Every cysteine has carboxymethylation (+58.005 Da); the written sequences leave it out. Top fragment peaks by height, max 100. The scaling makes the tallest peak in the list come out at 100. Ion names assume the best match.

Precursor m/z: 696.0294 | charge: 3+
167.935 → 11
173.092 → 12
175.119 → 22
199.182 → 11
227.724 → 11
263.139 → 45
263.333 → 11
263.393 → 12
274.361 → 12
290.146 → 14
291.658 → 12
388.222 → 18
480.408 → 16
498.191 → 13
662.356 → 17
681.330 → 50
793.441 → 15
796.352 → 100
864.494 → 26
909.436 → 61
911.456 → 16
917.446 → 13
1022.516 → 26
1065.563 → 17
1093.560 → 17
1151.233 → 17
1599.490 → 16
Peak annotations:
a2	173.092
y1	175.119
internal YV	263.139
y2	290.146
y5	681.330
y6	796.352
y7	909.436
y8	1022.516
y9	1093.560
Best match: EAPPSPLTSLALLDEYVDR [0.90]
Modified residues: none | Molecular formula: C93H148N22O32 | Theoretical neutral mass: 2085.0630 Da | Backbone bonds with an ion: 7 of 18 | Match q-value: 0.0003 | Measured neutral mass: 2085.066 Da

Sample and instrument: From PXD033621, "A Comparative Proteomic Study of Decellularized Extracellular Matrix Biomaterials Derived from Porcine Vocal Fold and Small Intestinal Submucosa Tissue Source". The specimen is from Sus scrofa. The study compares the proteomes of decellularized extracellular matrix (dECM) biomaterials from two porcine tissue sources. Native vocal fold tissue, vocal fold dECM, and a commercial small intestinal submucosa dECM were each analysed in six runs. Sample conditions: material: vocal fold; treatment: decellularized. Proteins were digested with trypsin. Measurements were performed with Orbitrap Fusion as the instrument.